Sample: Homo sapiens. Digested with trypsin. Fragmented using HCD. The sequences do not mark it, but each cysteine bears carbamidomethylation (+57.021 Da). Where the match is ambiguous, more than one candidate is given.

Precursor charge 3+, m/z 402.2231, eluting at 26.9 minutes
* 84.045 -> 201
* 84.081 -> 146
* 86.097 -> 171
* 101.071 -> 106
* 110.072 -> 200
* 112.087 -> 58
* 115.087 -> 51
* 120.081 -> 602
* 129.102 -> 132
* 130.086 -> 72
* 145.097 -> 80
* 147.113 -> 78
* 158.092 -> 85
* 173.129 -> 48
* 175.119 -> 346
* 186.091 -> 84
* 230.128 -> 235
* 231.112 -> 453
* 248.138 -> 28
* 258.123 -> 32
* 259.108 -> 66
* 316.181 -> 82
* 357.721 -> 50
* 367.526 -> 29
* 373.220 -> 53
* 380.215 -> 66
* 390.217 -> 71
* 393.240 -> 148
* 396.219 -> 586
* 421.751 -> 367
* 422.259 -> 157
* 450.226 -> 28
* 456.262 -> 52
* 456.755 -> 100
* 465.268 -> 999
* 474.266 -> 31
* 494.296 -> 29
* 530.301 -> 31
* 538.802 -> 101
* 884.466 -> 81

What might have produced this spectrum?
QFSGAR[+28.0313]NQLR
Confidence in the match: fairly confident, 90%

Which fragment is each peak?
175.12 is y1 +R | 530.30 is y4 +NQL | 357.72 is y5^2 +R[+28.0313] | 393.24 is y6^2 +A | 421.75 is y7^2 +G | 465.27 is y8^2 +S | 538.80 is y9^2 +F | 158.09 is y1-17 | 456.26 is y8-18^2 | 456.76 is y8-17^2 | 258.12 is b2-18 | 259.11 is b2-17 | 450.23 is b8-18^2 | 101.07 is a1 | 248.14 is a2 | 396.22 is prec-18^3 | 84.05 is Q-17 immonium | 86.10 is L/I immonium | 112.09 is R-17 immonium | 120.08 is F immonium